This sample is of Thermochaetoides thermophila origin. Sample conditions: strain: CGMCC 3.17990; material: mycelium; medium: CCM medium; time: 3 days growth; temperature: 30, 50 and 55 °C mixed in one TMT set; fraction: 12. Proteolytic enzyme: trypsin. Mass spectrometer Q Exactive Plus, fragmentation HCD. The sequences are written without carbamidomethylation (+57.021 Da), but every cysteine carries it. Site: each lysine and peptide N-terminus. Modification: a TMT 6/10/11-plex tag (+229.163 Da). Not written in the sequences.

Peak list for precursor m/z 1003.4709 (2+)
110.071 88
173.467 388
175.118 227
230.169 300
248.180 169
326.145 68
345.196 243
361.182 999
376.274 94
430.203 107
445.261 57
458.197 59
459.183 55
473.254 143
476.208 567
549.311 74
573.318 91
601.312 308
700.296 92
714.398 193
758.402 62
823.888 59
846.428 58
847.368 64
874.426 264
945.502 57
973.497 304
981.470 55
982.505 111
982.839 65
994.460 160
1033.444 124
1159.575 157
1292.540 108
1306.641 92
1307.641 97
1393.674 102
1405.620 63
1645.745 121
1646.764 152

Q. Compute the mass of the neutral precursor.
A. Subtract 1.00728 from the m/z and multiply the result by 2: 2004.927 Da.

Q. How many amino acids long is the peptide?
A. Length: 14 residues.

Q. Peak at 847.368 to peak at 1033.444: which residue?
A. Difference 186.076, in line with tryptophan (W) (residue mass 186.079).

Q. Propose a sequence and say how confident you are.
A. DQQICVWFSHN(deam)GER
Chance of being right: 99%

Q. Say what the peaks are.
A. Imm-H (110.071); y1 (175.118); cleaved tag (230.169); b1 (345.196); y3 (361.182); a2 (445.261); y4-H2O (458.197); y4-NH3 (459.183); b2 (473.254); y4 (476.208); a3 (573.318); b3 (601.312); y6 (700.296); b4 (714.398); a5 (846.428); y7 (847.368); b5 (874.426); a6 (945.502); b6 (973.497); precursor-H2O(2+) (994.460); y8 (1033.444); b7 (1159.575); y10 (1292.540); b8 (1306.641); b8 isotope (1307.641); b9 (1393.674); y11 (1405.620); b11 (1645.745)

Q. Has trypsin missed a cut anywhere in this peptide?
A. No, none.

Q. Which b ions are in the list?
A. b1, b2, b3, b4, b5, b6, b7, b8, b9 and b11.

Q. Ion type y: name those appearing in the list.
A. y1, y3, y4, y6, y7, y8, y10 and y11.